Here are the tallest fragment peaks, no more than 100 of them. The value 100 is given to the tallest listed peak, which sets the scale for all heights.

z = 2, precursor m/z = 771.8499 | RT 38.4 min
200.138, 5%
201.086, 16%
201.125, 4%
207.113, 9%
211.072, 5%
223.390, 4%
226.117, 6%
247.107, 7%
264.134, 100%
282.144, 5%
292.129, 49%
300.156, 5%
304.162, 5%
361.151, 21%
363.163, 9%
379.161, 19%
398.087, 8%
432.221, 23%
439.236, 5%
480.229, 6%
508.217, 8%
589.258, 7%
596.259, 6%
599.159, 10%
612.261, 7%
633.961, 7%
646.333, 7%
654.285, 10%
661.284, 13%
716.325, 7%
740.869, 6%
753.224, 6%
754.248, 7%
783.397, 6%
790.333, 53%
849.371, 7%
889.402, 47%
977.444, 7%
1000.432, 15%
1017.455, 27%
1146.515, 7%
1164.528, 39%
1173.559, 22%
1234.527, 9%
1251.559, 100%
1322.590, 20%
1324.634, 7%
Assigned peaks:
m/z 1251.56: y10
m/z 264.13: a2
m/z 790.33: y6
m/z 292.13: b2
m/z 889.40: y7
m/z 1164.53: y9
m/z 1017.46: y8
m/z 432.22: y3
m/z 361.15: b3-H2O
m/z 1322.59: y11
m/z 379.16: b3
m/z 1000.43: y8-NH3
m/z 661.28: y5
m/z 654.29: b5
m/z 363.16: SFQ internal
m/z 1234.53: y10-NH3
m/z 508.22: b4-H2O
m/z 1146.52: y9-H2O
m/z 304.16: y2
ID: [+57.0215]-YASFQVENDQER
Estimated probability: 85%
Formula: C65H95N19O25; Calculated mass: 1541.6746 Da; Precursor error: +6.9 ppm; Share of listed intensity explained: 74%; Bonds covered: 9 of 11; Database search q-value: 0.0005; Neutral mass: 1541.685 Da; Residues the ladder does not order: N8-D9, E11-R12

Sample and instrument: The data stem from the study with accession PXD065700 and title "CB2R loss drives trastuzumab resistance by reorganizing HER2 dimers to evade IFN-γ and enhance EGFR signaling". Source species: Homo sapiens. Sample details: strain: HEK293T; material: cells; genotype: wild type. Proteolytic enzyme: trypsin. The peptide ions were fragmented by HCD; the mass spectrometer was Q Exactive.